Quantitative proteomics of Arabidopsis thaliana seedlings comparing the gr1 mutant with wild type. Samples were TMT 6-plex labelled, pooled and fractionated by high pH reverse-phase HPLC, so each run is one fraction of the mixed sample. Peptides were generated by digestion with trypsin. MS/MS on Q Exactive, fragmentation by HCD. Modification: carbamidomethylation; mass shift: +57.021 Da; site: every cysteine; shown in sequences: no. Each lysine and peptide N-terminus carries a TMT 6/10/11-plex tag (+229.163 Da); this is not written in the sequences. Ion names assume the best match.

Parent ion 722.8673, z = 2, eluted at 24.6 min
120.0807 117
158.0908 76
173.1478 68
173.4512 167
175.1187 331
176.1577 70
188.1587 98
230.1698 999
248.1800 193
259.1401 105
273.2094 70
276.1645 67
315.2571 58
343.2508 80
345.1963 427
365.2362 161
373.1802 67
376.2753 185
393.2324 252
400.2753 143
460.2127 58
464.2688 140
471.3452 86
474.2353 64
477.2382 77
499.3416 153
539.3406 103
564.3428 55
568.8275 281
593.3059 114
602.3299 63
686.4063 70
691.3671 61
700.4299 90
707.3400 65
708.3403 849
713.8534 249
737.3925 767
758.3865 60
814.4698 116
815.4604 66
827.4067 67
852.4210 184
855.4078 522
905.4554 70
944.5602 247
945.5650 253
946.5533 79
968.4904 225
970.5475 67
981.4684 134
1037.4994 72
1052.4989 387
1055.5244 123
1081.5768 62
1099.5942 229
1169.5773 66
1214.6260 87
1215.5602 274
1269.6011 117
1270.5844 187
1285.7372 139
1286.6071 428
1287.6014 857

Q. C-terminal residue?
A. R, that is, arginine.

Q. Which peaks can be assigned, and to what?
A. 120.0807 (imm(F)), 158.0908 (y1-NH3), 175.1187 (y1), 230.1698 (tag ion), 259.1401 (y2-NH3), 276.1645 (y2), 365.2362 (a1), 373.1802 (y3-NH3), 393.2324 (b1), 460.2127 (y4-NH3), 464.2688 (b2), 477.2382 (y4), 593.3059 (b3), 708.3403 (b4), 713.8534 (precursor-H2O^2), 737.3925 (y6), 827.4067 (a5), 852.4210 (y7), 855.4078 (b5), 968.4904 (b6), 981.4684 (y8), 1052.4989 (y9), 1055.5244 (b7), 1169.5773 (b8)

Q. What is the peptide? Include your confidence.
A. YAEDFISNTR
Match confidence: almost certain